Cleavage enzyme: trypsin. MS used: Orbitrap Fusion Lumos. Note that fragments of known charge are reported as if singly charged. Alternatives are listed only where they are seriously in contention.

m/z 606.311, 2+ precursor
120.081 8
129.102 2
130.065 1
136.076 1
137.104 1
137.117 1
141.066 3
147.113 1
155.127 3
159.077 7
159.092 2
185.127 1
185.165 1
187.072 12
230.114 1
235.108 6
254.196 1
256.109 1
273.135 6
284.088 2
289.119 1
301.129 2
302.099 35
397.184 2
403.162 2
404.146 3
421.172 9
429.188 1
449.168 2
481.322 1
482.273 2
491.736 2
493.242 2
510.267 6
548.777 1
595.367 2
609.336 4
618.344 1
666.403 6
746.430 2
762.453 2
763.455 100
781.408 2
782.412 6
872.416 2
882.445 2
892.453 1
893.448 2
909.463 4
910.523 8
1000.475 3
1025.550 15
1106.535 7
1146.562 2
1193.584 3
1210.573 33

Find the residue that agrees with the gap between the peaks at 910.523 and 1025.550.
A residue mass of 115.027, that of aspartate (D), matches the observed gap of 115.027.

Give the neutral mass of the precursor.
First m/z − 1.00728, then × 2: 1210.607 Da.

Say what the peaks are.
120.081 -> F immonium; 137.117 -> y1-18; 155.127 -> y1; 159.077 -> a2; 187.072 -> b2; 254.196 -> y2; 284.088 -> b3-18; 302.099 -> b3; 397.184 -> int PANN; 421.172 -> a4; 449.168 -> b4; 481.322 -> y4; 510.267 -> int PANNI; 595.367 -> y5; 609.336 -> int PANNIV; 666.403 -> y6; 746.430 -> y7-17; 763.455 -> y7; 910.523 -> y8; 1025.550 -> y9

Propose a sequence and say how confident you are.
- GEDFPANNIVK(+8.01) | 99%

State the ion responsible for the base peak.
What appears at m/z 763.455 is y7, namely the last 7 residues (PANNIVK), charge 1+.

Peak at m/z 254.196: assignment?
m/z 254.196: y2, the last 2 residues (VK), charge 1+.

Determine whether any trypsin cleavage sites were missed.
There are none.

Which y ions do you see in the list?
y1, y2, y4, y5, y6, y7, y8 and y9.